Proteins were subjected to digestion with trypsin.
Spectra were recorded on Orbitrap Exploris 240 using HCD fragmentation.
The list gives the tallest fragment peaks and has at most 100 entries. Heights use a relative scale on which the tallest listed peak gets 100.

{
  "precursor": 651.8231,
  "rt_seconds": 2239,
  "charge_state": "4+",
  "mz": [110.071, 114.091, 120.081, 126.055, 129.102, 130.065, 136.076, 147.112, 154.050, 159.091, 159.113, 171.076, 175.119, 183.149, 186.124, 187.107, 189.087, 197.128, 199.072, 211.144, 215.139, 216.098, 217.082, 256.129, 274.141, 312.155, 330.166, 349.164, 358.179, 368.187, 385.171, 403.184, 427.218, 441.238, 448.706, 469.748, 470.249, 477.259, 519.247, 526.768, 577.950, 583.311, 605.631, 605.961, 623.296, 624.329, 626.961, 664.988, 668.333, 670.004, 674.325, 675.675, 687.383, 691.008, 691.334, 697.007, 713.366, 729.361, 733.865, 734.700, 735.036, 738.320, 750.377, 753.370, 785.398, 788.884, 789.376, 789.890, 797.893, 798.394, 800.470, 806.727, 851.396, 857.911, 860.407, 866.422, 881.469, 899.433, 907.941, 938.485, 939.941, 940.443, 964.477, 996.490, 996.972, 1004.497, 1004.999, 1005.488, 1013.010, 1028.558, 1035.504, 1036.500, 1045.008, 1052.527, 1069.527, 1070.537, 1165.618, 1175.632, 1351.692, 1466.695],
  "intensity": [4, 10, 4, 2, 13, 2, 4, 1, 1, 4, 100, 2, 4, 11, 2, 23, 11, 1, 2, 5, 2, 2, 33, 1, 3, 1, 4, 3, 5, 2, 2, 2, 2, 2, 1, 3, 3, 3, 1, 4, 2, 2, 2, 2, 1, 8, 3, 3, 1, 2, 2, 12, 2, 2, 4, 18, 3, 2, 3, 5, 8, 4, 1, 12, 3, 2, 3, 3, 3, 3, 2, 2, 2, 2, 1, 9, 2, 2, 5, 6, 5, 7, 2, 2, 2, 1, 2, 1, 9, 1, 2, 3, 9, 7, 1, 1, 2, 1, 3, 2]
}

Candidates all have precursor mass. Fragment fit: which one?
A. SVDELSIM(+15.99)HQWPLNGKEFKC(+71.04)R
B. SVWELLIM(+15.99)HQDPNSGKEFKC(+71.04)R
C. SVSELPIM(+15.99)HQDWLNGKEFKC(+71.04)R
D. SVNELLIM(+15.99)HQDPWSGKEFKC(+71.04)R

Which one? C, SVSELPIM(+15.99)HQDWLNGKEFKC(+71.04)R.

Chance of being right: 0.90
Fragment matches: a_2 = 159.11, internal SE = 217.08, b_2 = 187.11, y_16+++ = 697.01, y_5 = 753.37, internal SE-CO = 189.09, internal LP-CO = 183.15, y_16++ = 1045.01, y_16-CH4SO++ = 1013.01, y_13++ = 866.42, y_4 = 624.33, y_17+++ 13C = 735.04, y_8 = 1052.53, y_14++ 13C = 940.44, y_7 = 938.49, internal LP = 211.14, y_14-CH4SO++ = 907.94, y_17+++ = 734.70, internal PIM(+15.99) = 358.18, y_14++ = 939.94, y_8++ = 526.77, imm F = 120.08, imm H = 110.07, imm W = 159.09, internal SEL = 330.17, internal PIM(+15.99)HQD = 738.32, y_1 = 175.12, y_11++ = 733.87, y_2 = 349.16, y_12++ 13C = 798.39, y_7++ 13C = 470.25, y_16-NH3++ = 1036.50, y_14+++ = 626.96, y_7++ = 469.75, y_12++ = 797.89, b_3 = 274.14, y_12-NH3++ = 789.38, y_3 = 477.26, y_10 = 1351.69, b_4-H2O = 385.17, y_15-CH4SO++ = 964.48, y_9 = 1165.62, y_19+++ = 806.73, y_15++ = 996.49, internal GK = 186.12, internal SE-H2O = 199.07, y_13+++ = 577.95, y_6 = 881.47, y_8-NH3 = 1035.50, y_5-H2O++ = 368.19, y_9++ = 583.31, y_6++ = 441.24, b_4 = 403.18, y_12-H2O++ = 788.88, internal SELP = 427.22, y_13-NH3++ = 857.91, b_3-H2O = 256.13, internal PIM(+15.99)HQ = 623.30, internal SEL-H2O = 312.16